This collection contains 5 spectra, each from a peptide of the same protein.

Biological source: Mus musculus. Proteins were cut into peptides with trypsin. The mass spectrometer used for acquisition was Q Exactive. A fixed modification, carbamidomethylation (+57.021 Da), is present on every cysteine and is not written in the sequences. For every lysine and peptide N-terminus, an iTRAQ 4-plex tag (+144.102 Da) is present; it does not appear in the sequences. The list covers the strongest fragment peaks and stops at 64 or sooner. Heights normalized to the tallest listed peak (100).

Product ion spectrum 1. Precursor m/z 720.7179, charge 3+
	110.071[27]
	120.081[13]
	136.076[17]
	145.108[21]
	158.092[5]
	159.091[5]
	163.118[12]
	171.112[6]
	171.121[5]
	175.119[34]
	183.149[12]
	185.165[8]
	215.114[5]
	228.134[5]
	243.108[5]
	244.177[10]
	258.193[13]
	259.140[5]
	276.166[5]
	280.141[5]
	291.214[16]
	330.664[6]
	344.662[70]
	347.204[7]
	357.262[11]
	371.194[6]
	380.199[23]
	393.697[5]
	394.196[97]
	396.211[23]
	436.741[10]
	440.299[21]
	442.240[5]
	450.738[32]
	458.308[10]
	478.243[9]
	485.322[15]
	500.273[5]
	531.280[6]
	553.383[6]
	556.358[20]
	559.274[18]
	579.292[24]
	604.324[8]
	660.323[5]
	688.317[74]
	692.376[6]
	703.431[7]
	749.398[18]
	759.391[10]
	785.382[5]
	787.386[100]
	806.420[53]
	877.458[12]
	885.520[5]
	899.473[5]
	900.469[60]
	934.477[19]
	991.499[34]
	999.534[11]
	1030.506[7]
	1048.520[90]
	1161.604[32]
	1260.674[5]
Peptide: NHYEVLVLGGGAGGITMATR, firm, 99%
Fragment annotation:
	110.071[27] = imm. H
	120.081[13] = unassigned
	136.076[17] = imm. Y
	145.108[21] = cleaved tag
	158.092[5] = y1-NH3
	159.091[5] = unassigned
	163.118[12] = unassigned
	171.112[6] = int LG
	171.121[5] = unassigned
	175.119[34] = y1
	183.149[12] = unassigned
	185.165[8] = unassigned
	215.114[5] = unassigned
	228.134[5] = int LGG
	243.108[5] = int GGGA
	244.177[10] = unassigned
	258.193[13] = unassigned
	259.140[5] = y2-NH3
	276.166[5] = y2
	280.141[5] = b3++
	291.214[16] = unassigned
	330.664[6] = unassigned
	344.662[70] = b4++
	347.204[7] = y3
	357.262[11] = unassigned
	371.194[6] = unassigned
	380.199[23] = unassigned
	393.697[5] = unassigned
	394.196[97] = b5++
	396.211[23] = b2
	436.741[10] = unassigned
	440.299[21] = unassigned
	442.240[5] = unassigned
	450.738[32] = b6++
	458.308[10] = unassigned
	478.243[9] = y4
	485.322[15] = unassigned
	500.273[5] = b7++
	531.280[6] = a3
	553.383[6] = unassigned
	556.358[20] = unassigned
	559.274[18] = b3
	579.292[24] = y5
	604.324[8] = unassigned
	660.323[5] = a4
	688.317[74] = b4
	692.376[6] = y6
	703.431[7] = unassigned
	749.398[18] = y7
	759.391[10] = a5
	785.382[5] = unassigned
	787.386[100] = b5
	806.420[53] = y8
	877.458[12] = y9
	885.520[5] = unassigned
	899.473[5] = unassigned
	900.469[60] = b6
	934.477[19] = y10
	991.499[34] = y11
	999.534[11] = b7
	1030.506[7] = y12-H2O
	1048.520[90] = y12
	1161.604[32] = y13
	1260.674[5] = y14

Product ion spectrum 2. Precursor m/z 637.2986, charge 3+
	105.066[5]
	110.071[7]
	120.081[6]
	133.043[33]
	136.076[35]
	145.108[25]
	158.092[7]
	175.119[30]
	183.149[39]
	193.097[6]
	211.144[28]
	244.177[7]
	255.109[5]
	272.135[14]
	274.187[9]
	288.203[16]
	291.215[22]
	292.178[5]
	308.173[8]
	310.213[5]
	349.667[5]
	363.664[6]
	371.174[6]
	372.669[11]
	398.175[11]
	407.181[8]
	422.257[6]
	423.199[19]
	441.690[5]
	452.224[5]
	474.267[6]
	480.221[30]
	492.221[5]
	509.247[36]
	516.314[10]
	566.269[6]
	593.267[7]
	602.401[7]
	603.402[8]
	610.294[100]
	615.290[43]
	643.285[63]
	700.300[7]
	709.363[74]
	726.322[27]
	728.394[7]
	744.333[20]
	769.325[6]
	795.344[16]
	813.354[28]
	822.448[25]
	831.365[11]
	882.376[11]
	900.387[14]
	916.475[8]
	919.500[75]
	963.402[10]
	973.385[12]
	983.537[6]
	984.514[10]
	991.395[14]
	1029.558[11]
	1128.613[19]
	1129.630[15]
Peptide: YDGYTSCPLVTGYNR, firm, 99%
Fragment annotation:
	105.066[5] = unassigned
	110.071[7] = unassigned
	120.081[6] = unassigned
	133.043[33] = imm. C(cam)
	136.076[35] = imm. Y
	145.108[25] = cleaved tag
	158.092[7] = y1-NH3
	175.119[30] = y1
	183.149[39] = int PL-CO
	193.097[6] = unassigned
	211.144[28] = int PL
	244.177[7] = unassigned
	255.109[5] = unassigned
	272.135[14] = y2-NH3
	274.187[9] = unassigned
	288.203[16] = unassigned
	291.215[22] = unassigned
	292.178[5] = unassigned
	308.173[8] = b1
	310.213[5] = int PLV
	349.667[5] = unassigned
	363.664[6] = unassigned
	371.174[6] = int CPL
	372.669[11] = unassigned
	398.175[11] = unassigned
	407.181[8] = unassigned
	422.257[6] = unassigned
	423.199[19] = b2
	441.690[5] = unassigned
	452.224[5] = y3
	474.267[6] = unassigned
	480.221[30] = b3
	492.221[5] = y4-NH3
	509.247[36] = y4
	516.314[10] = unassigned
	566.269[6] = unassigned
	593.267[7] = y5-NH3
	602.401[7] = unassigned
	603.402[8] = unassigned
	610.294[100] = y5
	615.290[43] = a4
	643.285[63] = b4
	700.300[7] = unassigned
	709.363[74] = y6
	726.322[27] = b5-H2O
	728.394[7] = unassigned
	744.333[20] = b5
	769.325[6] = unassigned
	795.344[16] = unassigned
	813.354[28] = b6-H2O
	822.448[25] = y7
	831.365[11] = b6
	882.376[11] = unassigned
	900.387[14] = unassigned
	916.475[8] = unassigned
	919.500[75] = y8
	963.402[10] = a7
	973.385[12] = b7-H2O
	983.537[6] = unassigned
	984.514[10] = unassigned
	991.395[14] = b7
	1029.558[11] = unassigned
	1128.613[19] = unassigned
	1129.630[15] = unassigned

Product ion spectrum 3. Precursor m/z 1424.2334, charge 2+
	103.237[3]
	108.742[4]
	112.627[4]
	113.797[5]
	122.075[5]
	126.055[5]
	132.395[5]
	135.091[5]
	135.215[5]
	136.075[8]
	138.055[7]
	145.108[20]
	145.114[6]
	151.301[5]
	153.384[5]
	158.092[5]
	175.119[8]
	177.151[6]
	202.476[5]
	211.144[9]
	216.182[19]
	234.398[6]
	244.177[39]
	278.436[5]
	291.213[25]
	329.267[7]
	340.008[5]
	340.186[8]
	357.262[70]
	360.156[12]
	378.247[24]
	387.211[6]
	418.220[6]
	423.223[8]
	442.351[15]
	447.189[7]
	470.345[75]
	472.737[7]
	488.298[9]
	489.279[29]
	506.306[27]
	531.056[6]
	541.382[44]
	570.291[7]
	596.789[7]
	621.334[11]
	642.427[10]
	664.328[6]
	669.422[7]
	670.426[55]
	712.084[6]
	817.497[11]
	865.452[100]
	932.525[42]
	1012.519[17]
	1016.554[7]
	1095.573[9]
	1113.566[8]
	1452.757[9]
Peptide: VILAEFDYTAQPLETFPFDQSK, firm, 99%
Fragment annotation:
	103.237[3] = unassigned
	108.742[4] = unassigned
	112.627[4] = unassigned
	113.797[5] = unassigned
	122.075[5] = unassigned
	126.055[5] = unassigned
	132.395[5] = unassigned
	135.091[5] = unassigned
	135.215[5] = unassigned
	136.075[8] = imm. Y
	138.055[7] = unassigned
	145.108[20] = cleaved tag
	145.114[6] = unassigned
	151.301[5] = unassigned
	153.384[5] = unassigned
	158.092[5] = unassigned
	175.119[8] = unassigned
	177.151[6] = unassigned
	202.476[5] = unassigned
	211.144[9] = int PL
	216.182[19] = a1
	234.398[6] = unassigned
	244.177[39] = b1
	278.436[5] = unassigned
	291.213[25] = y1
	329.267[7] = a2
	340.008[5] = unassigned
	340.186[8] = int PLE
	357.262[70] = b2
	360.156[12] = int PFD
	378.247[24] = y2
	387.211[6] = unassigned
	418.220[6] = unassigned
	423.223[8] = unassigned
	442.351[15] = a3
	447.189[7] = unassigned
	470.345[75] = b3
	472.737[7] = unassigned
	488.298[9] = y3-H2O
	489.279[29] = y3-NH3
	506.306[27] = y3
	531.056[6] = unassigned
	541.382[44] = b4
	570.291[7] = unassigned
	596.789[7] = unassigned
	621.334[11] = y4
	642.427[10] = a5
	664.328[6] = unassigned
	669.422[7] = unassigned
	670.426[55] = b5
	712.084[6] = unassigned
	817.497[11] = b6
	865.452[100] = y6
	932.525[42] = b7
	1012.519[17] = y7
	1016.554[7] = unassigned
	1095.573[9] = b8
	1113.566[8] = y8
	1452.757[9] = y11

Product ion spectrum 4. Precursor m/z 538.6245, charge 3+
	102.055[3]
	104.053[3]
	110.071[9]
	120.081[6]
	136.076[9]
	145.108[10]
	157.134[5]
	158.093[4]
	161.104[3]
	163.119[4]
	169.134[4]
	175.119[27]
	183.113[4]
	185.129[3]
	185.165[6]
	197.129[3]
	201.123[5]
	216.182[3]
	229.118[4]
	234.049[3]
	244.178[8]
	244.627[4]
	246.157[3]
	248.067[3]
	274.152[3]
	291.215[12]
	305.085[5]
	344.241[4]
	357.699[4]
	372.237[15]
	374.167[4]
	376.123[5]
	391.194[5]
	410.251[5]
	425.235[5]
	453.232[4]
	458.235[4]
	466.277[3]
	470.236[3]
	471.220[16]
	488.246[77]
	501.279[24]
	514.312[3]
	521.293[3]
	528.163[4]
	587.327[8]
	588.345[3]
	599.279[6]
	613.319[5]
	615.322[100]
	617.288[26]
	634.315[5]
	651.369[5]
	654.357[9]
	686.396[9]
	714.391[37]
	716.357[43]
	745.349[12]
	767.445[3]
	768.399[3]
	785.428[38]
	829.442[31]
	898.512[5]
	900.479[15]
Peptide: VGAENVAIVEPSER, firm, 99%
Fragment annotation:
	102.055[3] = imm. E
	104.053[3] = unassigned
	110.071[9] = unassigned
	120.081[6] = unassigned
	136.076[9] = unassigned
	145.108[10] = cleaved tag
	157.134[5] = int AI-CO
	158.093[4] = y1-NH3
	161.104[3] = unassigned
	163.119[4] = unassigned
	169.134[4] = unassigned
	175.119[27] = y1
	183.113[4] = unassigned
	185.129[3] = int AI
	185.165[6] = unassigned
	197.129[3] = unassigned
	201.123[5] = int VE-CO
	216.182[3] = a1
	229.118[4] = int VE
	234.049[3] = unassigned
	244.178[8] = b1
	244.627[4] = y4++
	246.157[3] = unassigned
	248.067[3] = unassigned
	274.152[3] = unassigned
	291.215[12] = unassigned
	305.085[5] = unassigned
	344.241[4] = a3
	357.699[4] = unassigned
	372.237[15] = b3
	374.167[4] = y3-NH3
	376.123[5] = unassigned
	391.194[5] = y3
	410.251[5] = unassigned
	425.235[5] = unassigned
	453.232[4] = unassigned
	458.235[4] = unassigned
	466.277[3] = unassigned
	470.236[3] = y4-H2O
	471.220[16] = y4-NH3
	488.246[77] = y4
	501.279[24] = b4
	514.312[3] = unassigned
	521.293[3] = unassigned
	528.163[4] = unassigned
	587.327[8] = a5
	588.345[3] = unassigned
	599.279[6] = y5-H2O
	613.319[5] = unassigned
	615.322[100] = b5
	617.288[26] = y5
	634.315[5] = unassigned
	651.369[5] = unassigned
	654.357[9] = unassigned
	686.396[9] = a6
	714.391[37] = b6
	716.357[43] = y6
	745.349[12] = unassigned
	767.445[3] = unassigned
	768.399[3] = b7-NH3
	785.428[38] = b7
	829.442[31] = y7
	898.512[5] = b8
	900.479[15] = y8

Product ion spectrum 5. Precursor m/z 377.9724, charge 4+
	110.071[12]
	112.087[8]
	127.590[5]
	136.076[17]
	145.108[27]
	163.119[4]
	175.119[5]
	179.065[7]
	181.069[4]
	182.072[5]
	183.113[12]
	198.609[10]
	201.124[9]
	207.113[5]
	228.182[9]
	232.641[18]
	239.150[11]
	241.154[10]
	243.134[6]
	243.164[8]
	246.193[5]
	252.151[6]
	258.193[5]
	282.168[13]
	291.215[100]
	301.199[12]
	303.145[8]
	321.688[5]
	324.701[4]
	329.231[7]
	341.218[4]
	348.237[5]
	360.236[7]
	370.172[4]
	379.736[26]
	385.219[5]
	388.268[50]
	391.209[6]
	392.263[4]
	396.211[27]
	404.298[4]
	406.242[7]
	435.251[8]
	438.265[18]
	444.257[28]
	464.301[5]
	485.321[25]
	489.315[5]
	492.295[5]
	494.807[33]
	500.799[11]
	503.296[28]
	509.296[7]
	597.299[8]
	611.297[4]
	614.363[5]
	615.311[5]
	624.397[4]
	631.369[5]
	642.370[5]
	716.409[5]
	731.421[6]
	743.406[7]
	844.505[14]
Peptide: HNLIEVRPDK, good, 90%
Fragment annotation:
	110.071[12] = imm. H
	112.087[8] = imm. R-NH3
	127.590[5] = unassigned
	136.076[17] = unassigned
	145.108[27] = cleaved tag
	163.119[4] = unassigned
	175.119[5] = unassigned
	179.065[7] = unassigned
	181.069[4] = unassigned
	182.072[5] = unassigned
	183.113[12] = unassigned
	198.609[10] = b2++
	201.124[9] = unassigned
	207.113[5] = unassigned
	228.182[9] = unassigned
	232.641[18] = unassigned
	239.150[11] = unassigned
	241.154[10] = unassigned
	243.134[6] = int IE
	243.164[8] = unassigned
	246.193[5] = unassigned
	252.151[6] = y3++
	258.193[5] = unassigned
	282.168[13] = b1
	291.215[100] = y1
	301.199[12] = unassigned
	303.145[8] = unassigned
	321.688[5] = y4-NH3++
	324.701[4] = unassigned
	329.231[7] = unassigned
	341.218[4] = int NLI
	348.237[5] = unassigned
	360.236[7] = unassigned
	370.172[4] = unassigned
	379.736[26] = y5++
	385.219[5] = int EVR
	388.268[50] = unassigned
	391.209[6] = unassigned
	392.263[4] = unassigned
	396.211[27] = b2
	404.298[4] = unassigned
	406.242[7] = y2
	435.251[8] = y6-H2O++
	438.265[18] = unassigned
	444.257[28] = y6++
	464.301[5] = unassigned
	485.321[25] = unassigned
	489.315[5] = unassigned
	492.295[5] = unassigned
	494.807[33] = unassigned
	500.799[11] = y7++
	503.296[28] = y3
	509.296[7] = b3
	597.299[8] = unassigned
	611.297[4] = unassigned
	614.363[5] = y9++
	615.311[5] = unassigned
	624.397[4] = unassigned
	631.369[5] = unassigned
	642.370[5] = y4-NH3
	716.409[5] = unassigned
	731.421[6] = unassigned
	743.406[7] = unassigned
	844.505[14] = unassigned

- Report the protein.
  Sulfide:quinone oxidoreductase, mitochondrial (Sqor, Q9R112).

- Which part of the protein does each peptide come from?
  NHYEVLVLGGGAGGITMATR (42-61), VGAENVAIVEPSER (66-79), HNLIEVRPDK (261-270), YDGYTSCPLVTGYNR (373-387), VILAEFDYTAQPLETFPFDQSK (388-409).

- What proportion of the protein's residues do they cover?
  18% coverage, from 81 of 450 residues.